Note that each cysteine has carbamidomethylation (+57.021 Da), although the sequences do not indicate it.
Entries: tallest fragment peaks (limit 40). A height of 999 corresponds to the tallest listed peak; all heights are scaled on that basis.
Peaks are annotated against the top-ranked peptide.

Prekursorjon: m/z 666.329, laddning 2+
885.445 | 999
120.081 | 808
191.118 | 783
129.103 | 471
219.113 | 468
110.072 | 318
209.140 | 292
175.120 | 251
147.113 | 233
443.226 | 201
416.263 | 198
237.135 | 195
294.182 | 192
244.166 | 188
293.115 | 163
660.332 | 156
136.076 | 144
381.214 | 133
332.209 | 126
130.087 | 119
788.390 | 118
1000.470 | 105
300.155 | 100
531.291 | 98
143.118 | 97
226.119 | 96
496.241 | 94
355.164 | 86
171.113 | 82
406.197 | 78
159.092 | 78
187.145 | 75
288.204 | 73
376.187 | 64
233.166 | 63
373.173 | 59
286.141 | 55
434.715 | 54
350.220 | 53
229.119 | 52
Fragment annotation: y(7) (885.445) | imm(F) (120.081) | a(2) (191.118) | b(2) (219.113) | y(1) (175.120) | y(7)^2 (443.226) | y(3) (416.263) | y(5) (660.332) | y(6) (788.390) | y(8) (1000.470) | y(4) (531.291) | internal PQ (226.119) | internal PQE (355.164) | y(2) (288.204) | internal FLD (376.187) | y(7)-NH3^2 (434.715) | internal LD (229.119)
Assignment: AFLDPQEDQLR
Posterior probability: 99%
Elemental formula: C58H90N16O20
Monoisotopic mass: 1330.6517 Da
Share of listed intensity explained: 57%
Bond coverage: 9 of 10
From protein: NAD binding Rossmann fold oxidoreductase (NCU08882, Q7S754)
Position in protein: 269-279
Organism: Neurospora crassa
Precursor neutral mass: 1330.643 Da
Residues whose order the peaks leave open: A1-F2

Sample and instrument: The specimen is from Neurospora crassa. Enzymatic digestion was performed using trypsin. Spectra were acquired on Q Exactive.